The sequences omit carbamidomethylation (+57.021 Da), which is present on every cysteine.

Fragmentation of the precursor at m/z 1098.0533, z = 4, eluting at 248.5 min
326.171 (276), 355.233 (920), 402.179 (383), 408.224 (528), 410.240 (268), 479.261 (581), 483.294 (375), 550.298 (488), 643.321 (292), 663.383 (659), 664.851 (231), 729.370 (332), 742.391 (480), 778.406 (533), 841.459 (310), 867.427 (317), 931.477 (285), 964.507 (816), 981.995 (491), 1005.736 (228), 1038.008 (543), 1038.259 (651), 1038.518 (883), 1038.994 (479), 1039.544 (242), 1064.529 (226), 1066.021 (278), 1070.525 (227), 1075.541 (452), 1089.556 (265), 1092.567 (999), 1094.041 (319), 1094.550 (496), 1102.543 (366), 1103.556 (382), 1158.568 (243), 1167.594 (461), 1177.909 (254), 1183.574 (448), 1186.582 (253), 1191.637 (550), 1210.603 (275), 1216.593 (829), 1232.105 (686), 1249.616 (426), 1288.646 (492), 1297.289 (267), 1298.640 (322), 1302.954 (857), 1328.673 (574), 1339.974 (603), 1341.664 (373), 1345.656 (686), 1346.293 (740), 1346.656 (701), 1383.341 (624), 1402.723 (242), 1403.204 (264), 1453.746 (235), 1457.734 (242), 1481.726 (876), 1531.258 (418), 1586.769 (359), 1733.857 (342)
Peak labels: [(408.224, "y3"), (479.261, "y4"), (550.298, "y5"), (663.383, "y6"), (778.406, "y7"), (964.507, "y9"), (1092.567, "y10"), (1191.637, "y11"), (664.851, "y12++"), (1457.734, "y13"), (729.370, "y13++"), (1586.769, "y14"), (1733.857, "y15"), (867.427, "y15++"), (931.477, "y16++"), (981.995, "y17++"), (1167.594, "y20++"), (1232.105, "y21++"), (1288.646, "y22++"), (1481.726, "y26++"), (1183.574, "y31+++"), (1216.593, "y32+++"), (1249.616, "y33+++"), (1302.954, "y34+++"), (1345.656, "y35+++"), (1383.341, "y36+++"), (355.233, "b3"), (483.294, "b4"), (643.321, "b5"), (742.391, "b6"), (841.459, "b7"), (1531.258, "b26++"), (1075.541, "y10-NH3"), (1094.041, "y19-H2O++"), (1094.550, "y19-NH3++"), (1158.568, "y20-H2O++"), (402.179, "IQC internal")]
Plausible peptides:
- LQIQCVVEDDKVGTDLLEEEITKFEEHVQSVDIAAFNK: 0.99
Molecular formula: C192H306N48O67S
Theoretical neutral mass: 4388.1734 Da
Error: +2.4 ppm
Source protein: Elongation factor 1-delta (EEF1D, P29692)
Protein positions: 243-280

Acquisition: The sample is from Homo sapiens. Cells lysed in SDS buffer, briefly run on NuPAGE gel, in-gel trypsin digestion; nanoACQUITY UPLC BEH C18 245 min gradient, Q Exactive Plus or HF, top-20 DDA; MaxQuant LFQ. The sample: strain: OVISE; material: cultured cells; genotype: ARID1A mutant with tet-inducible wild-type ARID1A; treatment: doxycycline (ARID1A induction); dose: 1 µg/ml; time: 96 h; medium: RPMI 1640 with 10% fetal calf serum. Protease used: trypsin. Fragmentation technique: HCD.